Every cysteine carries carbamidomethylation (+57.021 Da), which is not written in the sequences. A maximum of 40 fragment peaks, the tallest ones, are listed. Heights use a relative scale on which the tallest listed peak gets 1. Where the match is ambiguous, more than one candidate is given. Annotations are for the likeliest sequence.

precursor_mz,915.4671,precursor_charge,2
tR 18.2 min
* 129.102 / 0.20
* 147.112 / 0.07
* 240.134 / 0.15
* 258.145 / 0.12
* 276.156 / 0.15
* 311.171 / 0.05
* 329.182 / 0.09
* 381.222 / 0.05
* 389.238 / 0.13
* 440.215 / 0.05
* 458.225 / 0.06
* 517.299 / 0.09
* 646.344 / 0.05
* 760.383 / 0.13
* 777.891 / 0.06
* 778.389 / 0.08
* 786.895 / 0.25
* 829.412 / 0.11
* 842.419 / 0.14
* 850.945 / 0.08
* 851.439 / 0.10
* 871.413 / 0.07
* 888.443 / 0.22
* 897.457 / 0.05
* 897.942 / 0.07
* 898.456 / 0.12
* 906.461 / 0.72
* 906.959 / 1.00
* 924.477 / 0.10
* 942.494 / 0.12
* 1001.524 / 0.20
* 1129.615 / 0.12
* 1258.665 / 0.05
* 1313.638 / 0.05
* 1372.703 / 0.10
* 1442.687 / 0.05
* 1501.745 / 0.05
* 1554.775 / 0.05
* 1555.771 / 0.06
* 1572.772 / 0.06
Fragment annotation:
906.959: precursor-NH3++
906.461: precursor-H2O++
786.895: y13++
888.443: y7+
1001.524: y8+
129.102: y1-H2O+
240.134: b2-H2O+
276.156: y2+
842.419: b14++
389.238: y3+
760.383: y6+
258.145: b2+
1129.615: y9+
942.494: b8+
829.412: b7+
1372.703: y11+
924.477: b8-H2O+
517.299: y4+
329.182: b3+
850.945: y14++
778.389: y13-NH3++
871.413: y7-NH3+
147.112: y1+
1572.772: y13+
458.225: b4+
1555.771: y13-NH3+
777.891: b13++
1258.665: y10+
440.215: b4-H2O+
1554.775: b13+
1313.638: b11+
311.171: b3-H2O+
646.344: y5+
1501.745: y12+
Peptide: EKAENEKIQNEQLEK
Confidence in the match: 0.99
Formula: C76H128N22O30; Precursor mass error: +1.6 ppm; Explained intensity: 92%; Residues whose order the peaks leave open: none

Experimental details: Species sampled: Homo sapiens. Digestion protease: trypsin. Fragmentation was done with HCD.